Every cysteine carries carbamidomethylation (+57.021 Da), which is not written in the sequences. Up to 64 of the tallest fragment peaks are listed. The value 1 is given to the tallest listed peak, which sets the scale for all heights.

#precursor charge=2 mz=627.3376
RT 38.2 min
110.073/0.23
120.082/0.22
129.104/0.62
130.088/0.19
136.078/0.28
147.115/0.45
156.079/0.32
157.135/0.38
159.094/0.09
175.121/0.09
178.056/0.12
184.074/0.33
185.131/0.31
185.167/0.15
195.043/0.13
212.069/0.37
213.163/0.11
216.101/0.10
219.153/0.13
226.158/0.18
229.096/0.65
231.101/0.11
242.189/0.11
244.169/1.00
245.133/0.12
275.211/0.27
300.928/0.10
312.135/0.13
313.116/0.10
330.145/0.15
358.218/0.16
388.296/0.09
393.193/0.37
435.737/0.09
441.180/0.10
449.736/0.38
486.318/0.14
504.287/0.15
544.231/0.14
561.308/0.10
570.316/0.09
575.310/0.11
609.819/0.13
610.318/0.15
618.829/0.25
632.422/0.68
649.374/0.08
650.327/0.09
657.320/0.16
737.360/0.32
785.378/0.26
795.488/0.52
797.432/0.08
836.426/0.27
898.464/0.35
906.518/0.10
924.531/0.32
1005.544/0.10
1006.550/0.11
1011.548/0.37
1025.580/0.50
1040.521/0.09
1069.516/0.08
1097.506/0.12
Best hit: NNTEYPFLKK
Est. probability: 99%
Theoretical neutral mass: 1252.6452 Da | Precursor mass error: +12.3 ppm | Matched intensity: 44% | Bond coverage: 8 of 9 | Organism: Carnobacterium maltaromaticum | Neutral mass: 1252.661 Da
Explained peaks: 120.082 [imm F] | 129.104 [y1-H2O] | 130.088 [y1-NH3] | 136.078 [imm Y] | 147.115 [y1] | 212.069 [b2-NH3] | 229.096 [b2] | 275.211 [y2] | 312.135 [b3-H2O] | 313.116 [b3-NH3] | 330.145 [b3] | 358.218 [PFL internal] | 388.296 [y3] | 441.180 [b4-H2O] | 504.287 [y8-H2O++] | 561.308 [y9-H2O++] | 570.316 [y9++] | 618.829 [precursor-NH3++] | 632.422 [y5] | 795.488 [y6] | 906.518 [y7-H2O] | 924.531 [y7] | 1025.580 [y8]

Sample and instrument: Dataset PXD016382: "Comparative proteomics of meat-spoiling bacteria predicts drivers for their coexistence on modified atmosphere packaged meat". The sample: material: bacterial cells; medium: meat simulation medium; time: exponential growth phase. Digestion protease: trypsin. Fragmentation was carried out by HCD, with Q Exactive HF-X as the instrument.